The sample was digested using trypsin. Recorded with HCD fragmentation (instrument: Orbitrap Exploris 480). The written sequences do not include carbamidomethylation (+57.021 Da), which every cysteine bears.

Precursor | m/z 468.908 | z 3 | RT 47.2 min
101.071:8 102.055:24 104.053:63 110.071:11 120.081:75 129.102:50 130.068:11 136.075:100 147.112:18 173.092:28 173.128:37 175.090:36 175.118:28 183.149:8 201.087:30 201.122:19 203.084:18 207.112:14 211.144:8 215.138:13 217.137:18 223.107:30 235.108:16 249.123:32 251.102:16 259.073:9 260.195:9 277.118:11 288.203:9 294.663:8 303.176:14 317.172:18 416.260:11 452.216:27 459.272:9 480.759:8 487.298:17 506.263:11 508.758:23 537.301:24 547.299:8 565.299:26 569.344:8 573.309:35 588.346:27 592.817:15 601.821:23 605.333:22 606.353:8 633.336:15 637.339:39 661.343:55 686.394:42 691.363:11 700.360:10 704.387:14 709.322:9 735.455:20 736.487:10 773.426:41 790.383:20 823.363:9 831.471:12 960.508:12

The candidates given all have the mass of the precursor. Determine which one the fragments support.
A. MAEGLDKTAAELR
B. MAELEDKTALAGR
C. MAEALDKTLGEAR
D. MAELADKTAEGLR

B
A count of matched b and y ions gives 6 for A, 12 for B, 5 for C and 8 for D.

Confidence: very strong
Interpreted peaks: 104.053 -> imm. M; 637.339 -> y12++; 175.090 -> a2+; 175.118 -> y1+; 588.346 -> y6+; 537.301 -> y10++; 102.055 -> imm. E; 601.821 -> y11++; 203.084 -> b2+; 487.298 -> y5+; 592.817 -> y11-H2O++; 303.176 -> y3+; 831.471 -> y8+; 960.508 -> y9+; 416.260 -> y4+; 480.759 -> y9++